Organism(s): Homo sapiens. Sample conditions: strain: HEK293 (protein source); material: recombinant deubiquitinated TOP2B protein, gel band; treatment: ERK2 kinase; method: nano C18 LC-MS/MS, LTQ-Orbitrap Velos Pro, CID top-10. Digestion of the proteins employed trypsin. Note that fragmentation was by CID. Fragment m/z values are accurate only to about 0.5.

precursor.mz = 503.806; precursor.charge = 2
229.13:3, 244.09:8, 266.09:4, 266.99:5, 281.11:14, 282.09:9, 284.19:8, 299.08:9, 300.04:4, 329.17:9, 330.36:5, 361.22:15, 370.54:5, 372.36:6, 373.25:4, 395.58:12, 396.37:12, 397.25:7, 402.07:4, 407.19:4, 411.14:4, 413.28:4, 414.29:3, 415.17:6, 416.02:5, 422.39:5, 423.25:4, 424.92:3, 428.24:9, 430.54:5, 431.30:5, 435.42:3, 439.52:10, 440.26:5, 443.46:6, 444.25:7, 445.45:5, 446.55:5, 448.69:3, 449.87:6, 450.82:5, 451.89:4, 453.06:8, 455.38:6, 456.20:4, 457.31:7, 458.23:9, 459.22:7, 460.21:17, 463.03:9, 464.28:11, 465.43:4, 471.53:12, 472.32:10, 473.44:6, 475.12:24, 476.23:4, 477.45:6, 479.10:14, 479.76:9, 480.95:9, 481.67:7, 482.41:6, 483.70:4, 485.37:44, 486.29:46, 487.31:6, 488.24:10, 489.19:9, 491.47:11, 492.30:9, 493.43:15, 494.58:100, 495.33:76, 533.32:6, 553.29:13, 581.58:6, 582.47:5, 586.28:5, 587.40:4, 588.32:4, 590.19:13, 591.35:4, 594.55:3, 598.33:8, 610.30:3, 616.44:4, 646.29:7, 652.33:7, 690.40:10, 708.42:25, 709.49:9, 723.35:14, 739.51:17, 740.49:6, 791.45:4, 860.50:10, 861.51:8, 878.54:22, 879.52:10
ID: KGIPVVEHK
P(correct): 0.99
Calculated mass: 1005.5971 Da | Neutral mass: 1005.597 Da | Cleavage: one end was not made by the enzyme | Residues whose order the peaks leave open: G2-I3, P4-V6
Peak identities: {"284.19": "y2", "413.28": "y3", "708.42": "y6", "878.54": "y8", "299.08": "b3", "723.35": "b7", "860.50": "b8", "690.40": "y6-H2O", "494.58": "parent-H2O++", "709.49": "y6 iso1", "879.52": "y8 iso1"}